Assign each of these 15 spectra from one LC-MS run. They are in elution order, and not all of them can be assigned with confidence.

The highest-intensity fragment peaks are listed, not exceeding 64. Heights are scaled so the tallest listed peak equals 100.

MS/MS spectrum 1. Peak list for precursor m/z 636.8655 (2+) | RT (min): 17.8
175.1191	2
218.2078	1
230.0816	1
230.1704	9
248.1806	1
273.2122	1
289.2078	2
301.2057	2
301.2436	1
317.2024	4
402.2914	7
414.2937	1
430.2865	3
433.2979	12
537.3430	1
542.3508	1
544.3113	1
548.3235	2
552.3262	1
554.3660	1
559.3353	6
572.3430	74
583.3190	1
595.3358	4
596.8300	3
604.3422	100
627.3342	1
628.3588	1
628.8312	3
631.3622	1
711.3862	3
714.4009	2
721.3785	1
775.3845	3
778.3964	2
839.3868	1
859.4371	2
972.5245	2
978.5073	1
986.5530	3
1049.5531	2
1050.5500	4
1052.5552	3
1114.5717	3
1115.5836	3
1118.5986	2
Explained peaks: 175.1191 y1 +R; 859.4371 y8; 972.5245 y9 +L; 301.2057 b1 +[TMT6plex]-A; 414.2937 b2 +L; 542.3508 b4 +GA; 273.2122 a1; 628.3588 parent-17^2; 230.1704 intact tag
Assignment: [TMT6plex]-ALGAEAEARR, low / [TMT6plex]-AIEVGRENR, very low

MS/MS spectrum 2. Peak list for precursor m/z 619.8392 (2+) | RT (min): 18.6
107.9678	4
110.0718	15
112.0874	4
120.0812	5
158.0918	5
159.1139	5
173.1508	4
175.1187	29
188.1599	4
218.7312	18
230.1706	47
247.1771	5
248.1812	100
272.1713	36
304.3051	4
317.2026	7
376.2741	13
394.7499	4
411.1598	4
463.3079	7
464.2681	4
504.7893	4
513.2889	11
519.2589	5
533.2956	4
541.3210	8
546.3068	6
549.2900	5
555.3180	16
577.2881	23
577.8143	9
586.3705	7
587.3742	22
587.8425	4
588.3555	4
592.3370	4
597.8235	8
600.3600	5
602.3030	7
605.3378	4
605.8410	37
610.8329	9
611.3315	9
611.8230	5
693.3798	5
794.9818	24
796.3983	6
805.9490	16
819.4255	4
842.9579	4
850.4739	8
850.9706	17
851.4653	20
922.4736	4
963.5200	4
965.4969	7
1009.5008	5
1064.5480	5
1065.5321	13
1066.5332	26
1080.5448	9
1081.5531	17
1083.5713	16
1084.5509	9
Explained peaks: 175.1187 y1 +R; 546.3068 y5; 922.4736 y8 +FQT; 317.2026 b1 +[TMT6plex]-S; 464.2681 b2 +F; 592.3370 b3 +Q; 693.3798 b4 +T; 965.4969 b7 +GTN; 1064.5480 b8 +V; 158.0918 y1-17; 610.8329 parent-18^2; 611.3315 parent-17^2; 112.0874 immonium R-17; 120.0812 immonium F; 230.1706 intact tag
Assignment: [TMT6plex]-SFQTGTNVR, high
Residues whose order the peaks leave open: G5-N7

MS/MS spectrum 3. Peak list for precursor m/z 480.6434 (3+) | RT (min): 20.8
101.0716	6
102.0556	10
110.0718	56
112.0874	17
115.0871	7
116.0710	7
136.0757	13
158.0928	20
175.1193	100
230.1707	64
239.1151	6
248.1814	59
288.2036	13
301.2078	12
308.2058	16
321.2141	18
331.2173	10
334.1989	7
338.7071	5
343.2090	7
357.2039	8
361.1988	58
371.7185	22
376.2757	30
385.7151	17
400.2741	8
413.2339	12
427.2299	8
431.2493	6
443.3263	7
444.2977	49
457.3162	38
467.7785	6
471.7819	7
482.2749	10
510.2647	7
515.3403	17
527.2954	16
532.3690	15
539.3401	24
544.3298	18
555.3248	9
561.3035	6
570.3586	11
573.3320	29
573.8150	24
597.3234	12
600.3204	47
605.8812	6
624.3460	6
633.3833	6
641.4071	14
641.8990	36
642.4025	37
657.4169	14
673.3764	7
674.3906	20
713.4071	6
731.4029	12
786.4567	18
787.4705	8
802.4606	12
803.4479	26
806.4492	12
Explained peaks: 175.1193 y1 +R; 527.2954 y5; 570.3586 y9^2; 301.2078 b1 +[TMT6plex]-A; 457.3162 b5^2; 158.0928 y1-17; 510.2647 y5-17; 112.0874 immonium R-17; 230.1707 intact tag
Assignment: [TMT6plex]-ALAAK[TMT6plex]PPTGR, high
Residues whose order the peaks leave open: L2-K5, P6-G9

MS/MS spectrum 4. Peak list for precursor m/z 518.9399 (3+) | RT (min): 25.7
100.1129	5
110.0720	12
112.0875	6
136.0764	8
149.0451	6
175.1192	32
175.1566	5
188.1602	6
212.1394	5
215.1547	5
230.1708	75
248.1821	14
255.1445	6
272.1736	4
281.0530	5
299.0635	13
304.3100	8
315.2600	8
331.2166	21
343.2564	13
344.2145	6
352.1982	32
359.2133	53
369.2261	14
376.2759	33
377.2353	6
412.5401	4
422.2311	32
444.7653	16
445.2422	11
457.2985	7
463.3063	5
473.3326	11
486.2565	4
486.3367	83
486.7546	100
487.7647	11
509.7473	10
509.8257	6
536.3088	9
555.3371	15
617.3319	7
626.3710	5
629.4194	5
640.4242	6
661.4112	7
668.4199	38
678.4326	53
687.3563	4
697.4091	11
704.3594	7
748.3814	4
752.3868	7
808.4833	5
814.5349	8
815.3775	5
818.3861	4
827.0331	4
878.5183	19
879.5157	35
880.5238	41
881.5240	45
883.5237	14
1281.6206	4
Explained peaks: 376.2759 y1 +K[TMT6plex]; 536.3088 y2 +C[Carbamidomethyl]; 752.3868 y4 +DT; 344.2145 b1 +[TMT6plex]-N; 457.2985 b2 +I; 617.3319 b3 +C[Carbamidomethyl]; 704.3594 b4 +S; 230.1708 intact tag
Assignment: [TMT6plex]-NIC[Carbamidomethyl]SVDTC[Carbamidomethyl]K[TMT6plex], high
Residues whose order the peaks leave open: D6-T7
Another precursor seems to contribute: [TMT6plex]-EPVLPPR (2+, m/z 518.82): 175.1192 y1; 272.1736 y2; 369.2261 y3; 555.3371 b3; 668.4199 b4; 678.4326 y6

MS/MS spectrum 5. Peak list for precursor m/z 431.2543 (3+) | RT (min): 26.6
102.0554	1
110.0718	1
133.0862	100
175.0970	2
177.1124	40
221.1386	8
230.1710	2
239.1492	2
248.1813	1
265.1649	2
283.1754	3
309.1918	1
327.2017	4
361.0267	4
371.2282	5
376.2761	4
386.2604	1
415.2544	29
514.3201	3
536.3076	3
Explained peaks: 376.2761 y1 +K[TMT6plex]; 536.3076 y2 +C[Carbamidomethyl]; 386.2604 b2 +[TMT6plex]-GV; 514.3201 b3 +Q; 102.0554 immonium E; 230.1710 intact tag
Assignment: [TMT6plex]-GVQLEC[Carbamidomethyl]K[TMT6plex], high
Residues whose order the peaks leave open: G1-V2, L4-E5

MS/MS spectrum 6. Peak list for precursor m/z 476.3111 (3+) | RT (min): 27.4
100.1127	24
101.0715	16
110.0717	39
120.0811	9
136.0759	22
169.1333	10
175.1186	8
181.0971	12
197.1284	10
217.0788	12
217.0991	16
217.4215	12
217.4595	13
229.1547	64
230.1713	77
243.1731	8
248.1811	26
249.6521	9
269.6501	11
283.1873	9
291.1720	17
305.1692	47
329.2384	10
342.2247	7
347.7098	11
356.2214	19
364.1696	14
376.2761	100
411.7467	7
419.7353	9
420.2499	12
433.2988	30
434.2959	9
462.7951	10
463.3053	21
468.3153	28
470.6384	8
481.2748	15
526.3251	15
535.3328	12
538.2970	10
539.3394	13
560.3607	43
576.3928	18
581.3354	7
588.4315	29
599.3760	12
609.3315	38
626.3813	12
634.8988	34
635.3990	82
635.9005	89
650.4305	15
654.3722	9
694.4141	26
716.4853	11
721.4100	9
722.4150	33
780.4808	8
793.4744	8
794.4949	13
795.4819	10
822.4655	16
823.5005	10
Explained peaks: 376.2761 y1 +K[TMT6plex]; 588.4315 y3 +LV; 716.4853 y4 +Q; 329.2384 b1 +[TMT6plex]-V; 243.1731 b2^2 +R; 356.2214 b4^2 +PE; 420.2499 b5^2 +Q; 526.3251 b7^2 +LV; 468.3153 b2-17; 283.1873 b3-17^2; 694.4141 b4-17; 347.7098 b4-17^2; 822.4655 b5-17; 470.6384 parent-17^3; 101.0715 immonium Q; 230.1713 intact tag
Assignment: [TMT6plex]-VRPEQLVK[TMT6plex], very high
Residues whose order the peaks leave open: P3-E4, L6-V7

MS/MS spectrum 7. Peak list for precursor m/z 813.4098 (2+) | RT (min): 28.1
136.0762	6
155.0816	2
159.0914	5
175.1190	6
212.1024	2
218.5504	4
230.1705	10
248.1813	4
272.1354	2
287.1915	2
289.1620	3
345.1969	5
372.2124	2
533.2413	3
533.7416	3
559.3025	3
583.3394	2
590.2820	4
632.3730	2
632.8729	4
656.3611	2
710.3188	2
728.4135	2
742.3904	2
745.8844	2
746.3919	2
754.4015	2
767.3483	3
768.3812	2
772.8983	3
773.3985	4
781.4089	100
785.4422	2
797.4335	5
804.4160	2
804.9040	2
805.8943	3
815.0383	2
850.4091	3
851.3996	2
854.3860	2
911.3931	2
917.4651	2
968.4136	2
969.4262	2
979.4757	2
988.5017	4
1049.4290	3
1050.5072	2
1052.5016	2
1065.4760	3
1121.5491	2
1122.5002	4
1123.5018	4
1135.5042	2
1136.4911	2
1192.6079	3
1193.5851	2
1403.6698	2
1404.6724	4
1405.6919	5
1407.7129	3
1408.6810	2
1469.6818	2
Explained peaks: 175.1190 y1 +R; 289.1620 y2 +N; 979.4757 y8; 1050.5072 y9 +A; 1121.5491 y10 +A; 287.1915 b1 +[TMT6plex]-G; 1052.5016 b9; 272.1354 y2-17; 583.3394 b5-64; 754.4015 b7-64; 917.4651 b8-64; 988.5017 b9-64; 781.4089 parent-64^2; 136.0762 immonium Y; 159.0914 immonium W; 230.1705 intact tag
Assignment: [TMT6plex]-GM[Oxidation]AAAGNYAWVNR, high
Residues whose order the peaks leave open: M2-A3, G6-A9, W10-V11

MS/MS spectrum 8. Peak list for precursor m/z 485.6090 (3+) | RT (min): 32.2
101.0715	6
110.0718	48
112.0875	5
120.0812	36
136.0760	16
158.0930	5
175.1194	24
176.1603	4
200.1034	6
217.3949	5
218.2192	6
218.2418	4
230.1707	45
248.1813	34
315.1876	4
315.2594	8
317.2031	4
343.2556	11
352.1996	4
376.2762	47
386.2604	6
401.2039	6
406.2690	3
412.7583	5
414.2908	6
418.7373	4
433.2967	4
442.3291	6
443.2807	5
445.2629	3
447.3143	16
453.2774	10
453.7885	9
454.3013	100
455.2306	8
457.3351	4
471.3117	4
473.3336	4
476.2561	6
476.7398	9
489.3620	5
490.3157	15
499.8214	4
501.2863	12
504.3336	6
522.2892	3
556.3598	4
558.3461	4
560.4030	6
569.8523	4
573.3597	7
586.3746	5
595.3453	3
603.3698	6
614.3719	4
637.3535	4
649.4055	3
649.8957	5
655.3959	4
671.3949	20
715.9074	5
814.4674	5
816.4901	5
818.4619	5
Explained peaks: 376.2762 y1 +K[TMT6plex]; 490.3157 y2 +N; 637.3535 y3 +M[Oxidation]; 317.2031 b1 +[TMT6plex]-S; 501.2863 b3 +PS; 614.3719 b4 +I; 671.3949 b5 +G; 818.4619 b6 +F; 573.3597 y3-64; 386.2604 a2; 586.3746 a4; 120.0812 immonium F; 230.1707 intact tag
Assignment: [TMT6plex]-SPSIGFM[Oxidation]NK[TMT6plex], very high
Residues whose order the peaks leave open: P2-S3

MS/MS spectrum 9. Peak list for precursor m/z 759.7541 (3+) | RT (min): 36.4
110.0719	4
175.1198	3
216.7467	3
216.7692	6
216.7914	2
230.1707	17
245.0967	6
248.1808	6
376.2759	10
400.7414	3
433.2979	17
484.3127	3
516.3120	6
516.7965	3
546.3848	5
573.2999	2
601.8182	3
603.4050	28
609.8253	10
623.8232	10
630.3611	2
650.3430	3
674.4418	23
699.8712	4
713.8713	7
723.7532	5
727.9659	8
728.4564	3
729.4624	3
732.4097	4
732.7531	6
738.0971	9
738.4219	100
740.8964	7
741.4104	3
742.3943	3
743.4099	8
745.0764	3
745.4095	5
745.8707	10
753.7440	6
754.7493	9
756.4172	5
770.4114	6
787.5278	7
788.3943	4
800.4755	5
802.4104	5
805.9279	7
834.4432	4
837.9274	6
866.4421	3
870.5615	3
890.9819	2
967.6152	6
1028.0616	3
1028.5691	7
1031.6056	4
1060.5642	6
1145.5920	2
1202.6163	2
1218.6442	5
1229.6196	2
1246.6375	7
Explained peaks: 376.2759 y1 +K[TMT6plex]; 433.2979 y2 +G; 546.3848 y3 +L; 603.4050 y4 +G; 674.4418 y5 +A; 787.5278 y6 +I; 1031.6056 y8 +PM[Oxidation]; 516.3120 y8^2; 1145.5920 b8; 573.2999 b8^2; 1246.6375 b9 +T; 623.8232 b9^2; 745.8707 b11^2 +PM[Oxidation]; 802.4104 b12^2 +I; 837.9274 b13^2 +A; 866.4421 b14^2 +G; 870.5615 y7-64; 967.6152 y8-64; 484.3127 y8-64^2; 630.3611 b3-17; 1229.6196 b9-17; 1218.6442 a9; 738.4219 parent-64^3; 753.7440 parent-18^3; 230.1707 intact tag
Assignment: [TMT6plex]-NFRPGTENTPM[Oxidation]IAGLGK[TMT6plex], very high
Residues whose order the peaks leave open: N1-N8, P10-M11

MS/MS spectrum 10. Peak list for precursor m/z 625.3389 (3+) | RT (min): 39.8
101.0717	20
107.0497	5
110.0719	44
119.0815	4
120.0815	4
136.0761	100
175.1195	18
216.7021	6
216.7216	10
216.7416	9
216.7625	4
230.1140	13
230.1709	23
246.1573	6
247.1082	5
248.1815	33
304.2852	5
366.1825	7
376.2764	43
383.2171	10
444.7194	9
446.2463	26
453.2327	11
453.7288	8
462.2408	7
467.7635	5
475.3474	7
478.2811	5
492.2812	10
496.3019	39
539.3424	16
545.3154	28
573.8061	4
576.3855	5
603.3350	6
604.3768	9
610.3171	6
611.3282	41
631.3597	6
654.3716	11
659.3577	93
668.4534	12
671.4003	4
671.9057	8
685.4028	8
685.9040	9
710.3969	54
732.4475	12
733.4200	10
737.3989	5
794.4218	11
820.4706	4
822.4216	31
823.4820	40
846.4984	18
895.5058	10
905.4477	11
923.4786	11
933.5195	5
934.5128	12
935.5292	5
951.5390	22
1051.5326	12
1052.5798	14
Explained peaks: 175.1195 y1 +R; 246.1573 y2 +A; 383.2171 y3 +H; 496.3019 y4 +L; 611.3282 y5 +D; 710.3969 y6 +V; 823.4820 y7 +L; 951.5390 y8 +Q; 1052.5798 y9 +T; 446.2463 b2 +[TMT6plex]-TD; 545.3154 b3 +V; 659.3577 b4 +N; 822.4216 b5 +Y; 923.4786 b6 +T; 1051.5326 b7 +Q; 934.5128 y8-17; 467.7635 y8-17^2; 631.3597 a4; 794.4218 a5; 230.1140 int. TQ; 101.0717 immonium Q; 110.0719 immonium H; 136.0761 immonium Y; 230.1709 intact tag
Assignment: [TMT6plex]-TDVNYTQLVDLHAR, very high
Residues whose order the peaks leave open: T1-D2

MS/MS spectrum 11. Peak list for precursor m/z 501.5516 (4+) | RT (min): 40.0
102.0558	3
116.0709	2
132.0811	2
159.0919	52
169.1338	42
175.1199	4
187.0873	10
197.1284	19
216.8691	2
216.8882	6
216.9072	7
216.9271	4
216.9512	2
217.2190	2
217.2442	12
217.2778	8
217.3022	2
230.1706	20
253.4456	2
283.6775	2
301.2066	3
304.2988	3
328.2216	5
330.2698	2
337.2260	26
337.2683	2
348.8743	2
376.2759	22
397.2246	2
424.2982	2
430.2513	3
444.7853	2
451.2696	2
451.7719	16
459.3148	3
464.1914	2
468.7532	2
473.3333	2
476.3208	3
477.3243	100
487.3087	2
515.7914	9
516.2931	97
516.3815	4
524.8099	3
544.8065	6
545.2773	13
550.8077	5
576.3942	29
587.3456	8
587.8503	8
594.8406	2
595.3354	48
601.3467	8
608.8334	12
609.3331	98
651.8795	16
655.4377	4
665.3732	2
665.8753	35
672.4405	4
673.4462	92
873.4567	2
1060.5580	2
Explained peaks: 376.2759 y1 +K[TMT6plex]; 477.3243 y2 +T; 576.3942 y3 +V; 673.4462 y4 +P; 337.2260 y4^2; 301.2066 b1 +[TMT6plex]-A; 430.2513 b2 +E; 545.2773 b3 +D; 451.7719 b4^2 +K[TMT6plex]; 516.2931 b5^2 +E; 609.3331 b6^2 +W; 665.8753 b7^2 +I; 459.3148 y2-18; 655.4377 y4-18; 328.2216 y4-18^2; 169.1338 int. PV-28; 197.1284 int. PV; 397.2246 int. WIP; 487.3087 int. K[TMT6plex]E; 102.0558 immonium E; 159.0919 immonium W; 230.1706 intact tag
Assignment: [TMT6plex]-AEDK[TMT6plex]EWIPVTK[TMT6plex], very high
Residues whose order the peaks leave open: none

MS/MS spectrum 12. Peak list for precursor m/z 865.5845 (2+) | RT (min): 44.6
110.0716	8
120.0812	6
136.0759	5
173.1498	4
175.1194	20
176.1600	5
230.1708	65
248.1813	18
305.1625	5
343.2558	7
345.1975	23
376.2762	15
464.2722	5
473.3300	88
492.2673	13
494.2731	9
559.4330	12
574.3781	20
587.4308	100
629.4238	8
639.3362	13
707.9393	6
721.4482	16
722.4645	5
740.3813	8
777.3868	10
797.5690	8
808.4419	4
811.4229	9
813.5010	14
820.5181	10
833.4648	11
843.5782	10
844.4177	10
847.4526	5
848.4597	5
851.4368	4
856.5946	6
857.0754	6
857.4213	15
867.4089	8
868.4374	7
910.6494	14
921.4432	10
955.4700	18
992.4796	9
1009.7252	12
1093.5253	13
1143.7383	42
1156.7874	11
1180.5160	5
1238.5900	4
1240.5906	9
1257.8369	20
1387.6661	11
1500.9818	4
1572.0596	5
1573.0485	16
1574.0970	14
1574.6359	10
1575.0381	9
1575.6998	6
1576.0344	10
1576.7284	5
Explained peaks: 376.2762 y1 +K[TMT6plex]; 473.3300 y2 +P; 574.3781 y3 +T; 721.4482 y4 +F; 820.5181 y5 +V; 1143.7383 y8 +PLI; 587.4308 b1 +[TMT6plex]-K[TMT6plex]; 797.5690 b3 +PL; 910.6494 b4 +I; 1009.7252 b5 +V; 1156.7874 b6 +F; 1257.8369 b7 +T; 629.4238 b7^2; 559.4330 a1; 857.0754 parent-17^2; 120.0812 immonium F; 230.1708 intact tag
Assignment: [TMT6plex]-K[TMT6plex]PLIVFTPK[TMT6plex], very high
Residues whose order the peaks leave open: P2-L3

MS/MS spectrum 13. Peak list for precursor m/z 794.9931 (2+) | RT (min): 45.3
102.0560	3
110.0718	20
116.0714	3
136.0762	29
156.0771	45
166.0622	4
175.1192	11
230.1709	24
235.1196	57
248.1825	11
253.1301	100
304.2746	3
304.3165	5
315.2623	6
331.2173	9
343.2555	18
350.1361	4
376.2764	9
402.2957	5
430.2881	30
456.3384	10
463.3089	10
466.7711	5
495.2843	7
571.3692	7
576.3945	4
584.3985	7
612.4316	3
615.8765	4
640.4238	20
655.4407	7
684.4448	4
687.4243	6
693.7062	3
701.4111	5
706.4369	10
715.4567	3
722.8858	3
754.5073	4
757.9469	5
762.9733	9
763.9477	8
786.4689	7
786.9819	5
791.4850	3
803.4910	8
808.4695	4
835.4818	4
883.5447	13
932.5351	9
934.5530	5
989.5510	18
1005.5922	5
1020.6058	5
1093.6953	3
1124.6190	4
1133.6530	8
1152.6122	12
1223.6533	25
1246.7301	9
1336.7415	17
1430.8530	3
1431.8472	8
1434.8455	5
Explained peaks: 175.1192 y1 +R; 706.4369 y6; 835.4818 y7 +E; 934.5530 y8 +V; 1005.5922 y9 +A; 1133.6530 y10 +Q; 1246.7301 y11 +L; 343.2555 b1 +[TMT6plex]-L; 456.3384 b2 +L; 584.3985 b3 +Q; 655.4407 b4 +A; 754.5073 b5 +V; 883.5447 b6 +E; 1093.6953 b8 +PI; 615.8765 b9^2 +H; 315.2623 a1; 786.4689 parent-17^2; 102.0560 immonium E; 110.0718 immonium H; 230.1709 intact tag
Assignment: [TMT6plex]-LLQAVEPIHLAR, very high
Residues whose order the peaks leave open: P7-I8, L10-A11

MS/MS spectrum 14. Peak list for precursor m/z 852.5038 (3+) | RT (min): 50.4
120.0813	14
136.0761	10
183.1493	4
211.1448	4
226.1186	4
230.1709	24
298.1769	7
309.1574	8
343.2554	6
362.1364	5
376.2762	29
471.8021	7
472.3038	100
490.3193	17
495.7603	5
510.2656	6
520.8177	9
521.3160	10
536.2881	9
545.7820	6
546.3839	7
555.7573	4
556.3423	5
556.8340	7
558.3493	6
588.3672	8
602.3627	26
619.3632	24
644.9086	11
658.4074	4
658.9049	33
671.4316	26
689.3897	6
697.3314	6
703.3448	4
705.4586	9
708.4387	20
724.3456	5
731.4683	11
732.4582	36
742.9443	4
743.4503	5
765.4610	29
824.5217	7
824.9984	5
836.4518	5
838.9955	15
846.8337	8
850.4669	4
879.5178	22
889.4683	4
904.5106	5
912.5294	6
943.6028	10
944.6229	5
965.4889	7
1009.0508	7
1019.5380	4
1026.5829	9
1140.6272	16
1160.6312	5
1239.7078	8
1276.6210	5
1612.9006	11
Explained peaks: 376.2762 y1 +K[TMT6plex]; 490.3193 y2 +N; 619.3632 y3 +E; 879.5178 y5 +FL; 1026.5829 y6 +F; 1140.6272 y7 +N; 1239.7078 y8 +V; 1612.9006 y11 +PYL; 343.2554 b1 +[TMT6plex]-L; 943.6028 b4 +K[TMT6plex]QD; 472.3038 b4^2; 602.3627 b6^2 +PY; 658.9049 b7^2 +L; 708.4387 b8^2 +V; 765.4610 b9^2 +N; 838.9955 b10^2 +F; 912.5294 b11^2 +F; 846.8337 parent-17^3; 120.0813 immonium F; 136.0761 immonium Y; 230.1709 intact tag
Assignment: [TMT6plex]-LK[TMT6plex]QDPYLVNFFLENK[TMT6plex], very high
Residues whose order the peaks leave open: K2-D4, P5-Y6
Another precursor seems to contribute: [TMT6plex]-ASAVLPPTC[Carbamidomethyl]IQLLDSSNWK[TMT6plex] (3+, m/z 853.48): 558.3493 b4; 671.4316 b5; 850.4669 y5; 965.4889 y6

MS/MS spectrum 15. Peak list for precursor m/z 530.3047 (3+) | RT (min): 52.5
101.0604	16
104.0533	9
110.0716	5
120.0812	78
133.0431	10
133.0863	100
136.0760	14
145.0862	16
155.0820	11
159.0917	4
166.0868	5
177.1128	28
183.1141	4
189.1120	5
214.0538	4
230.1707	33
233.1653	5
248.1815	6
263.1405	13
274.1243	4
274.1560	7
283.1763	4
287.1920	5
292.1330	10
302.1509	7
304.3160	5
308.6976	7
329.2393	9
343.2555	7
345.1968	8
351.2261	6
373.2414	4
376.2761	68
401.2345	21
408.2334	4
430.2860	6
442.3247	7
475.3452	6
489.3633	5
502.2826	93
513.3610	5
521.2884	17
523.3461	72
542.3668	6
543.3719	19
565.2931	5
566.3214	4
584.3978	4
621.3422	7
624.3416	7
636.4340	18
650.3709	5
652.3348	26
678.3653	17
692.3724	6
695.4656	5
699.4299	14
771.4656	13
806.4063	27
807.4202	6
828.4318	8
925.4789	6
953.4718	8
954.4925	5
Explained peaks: 376.2761 y1 +K[TMT6plex]; 523.3461 y2 +F; 636.4340 y3 +L; 287.1920 b1 +[TMT6plex]-G; 521.2884 b3 +FS; 652.3348 b4 +M; 806.4063 b6 +PG; 953.4718 b7 +F; 624.3416 a4; 925.4789 a7; 302.1509 int. PGF; 104.0533 immonium M; 120.0812 immonium F; 230.1707 intact tag
Assignment: [TMT6plex]-GFSMPGFLFK[TMT6plex], very high
Residues whose order the peaks leave open: F2-S3, P5-G6

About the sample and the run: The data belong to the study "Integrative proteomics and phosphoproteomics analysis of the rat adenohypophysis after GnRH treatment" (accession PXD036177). The analysed material came from Rattus norvegicus. Sample conditions: material: adenohypophysis; multiplexed conditions: negative control and GnRH (gonadorelin) treated. The protease here was trypsin. Instrument used: Q Exactive HF. Fragmentation used: HCD.